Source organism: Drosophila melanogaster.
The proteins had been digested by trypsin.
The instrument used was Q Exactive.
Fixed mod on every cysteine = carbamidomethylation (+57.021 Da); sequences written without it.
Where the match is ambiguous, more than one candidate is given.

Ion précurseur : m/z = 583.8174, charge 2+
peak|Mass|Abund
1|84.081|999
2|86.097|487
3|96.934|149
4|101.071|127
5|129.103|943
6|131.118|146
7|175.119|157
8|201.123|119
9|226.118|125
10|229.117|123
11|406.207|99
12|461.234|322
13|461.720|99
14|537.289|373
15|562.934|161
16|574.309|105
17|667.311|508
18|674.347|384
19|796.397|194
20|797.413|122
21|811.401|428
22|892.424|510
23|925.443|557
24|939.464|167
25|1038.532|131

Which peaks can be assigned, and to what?
84.081 -> Imm-K-NH3, 86.097 -> Imm-L/I, 101.071 -> Imm-Q, 175.119 -> y1+, 537.289 -> y4+, 925.443 -> y8+, 1038.532 -> y9+

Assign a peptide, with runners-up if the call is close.
KLESTAPHQR
Confidence: secure

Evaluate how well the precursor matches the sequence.
The expected m/z is 583.8175, making the error -0.1 ppm.

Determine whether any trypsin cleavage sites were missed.
The missed-cleavage count is 1, with no cut after K1.

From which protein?
Titin (sls, Q9I7U4), residues 2335 to 2344.